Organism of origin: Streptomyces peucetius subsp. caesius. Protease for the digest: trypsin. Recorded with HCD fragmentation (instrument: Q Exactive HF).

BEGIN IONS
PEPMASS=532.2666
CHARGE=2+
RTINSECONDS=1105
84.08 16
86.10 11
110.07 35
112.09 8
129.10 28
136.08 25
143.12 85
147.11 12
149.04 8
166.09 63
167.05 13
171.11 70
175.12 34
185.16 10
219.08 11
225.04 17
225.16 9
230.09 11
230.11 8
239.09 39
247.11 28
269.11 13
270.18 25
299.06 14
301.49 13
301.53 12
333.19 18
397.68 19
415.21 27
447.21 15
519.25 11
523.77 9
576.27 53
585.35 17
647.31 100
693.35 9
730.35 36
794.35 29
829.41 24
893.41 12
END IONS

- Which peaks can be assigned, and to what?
  175.12	y1 +R
333.19	y3 +GT
519.25	y5 +GE
576.27	y6 +G
647.31	y7 +A
794.35	y8 +M(ox)
397.68	y8++
893.41	y9 +V
447.21	y9++
171.11	b2 +AV
270.18	b3 +V
730.35	y8-CH4SO
829.41	y9-CH4SO
415.21	y9-CH4SO++
143.12	a2
219.08	int M(ox)A
247.11	int VM(ox)
112.09	Imm-R-NH3

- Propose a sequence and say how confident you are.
  #1 AVVM(ox)AGGEGTR - almost certain, 99%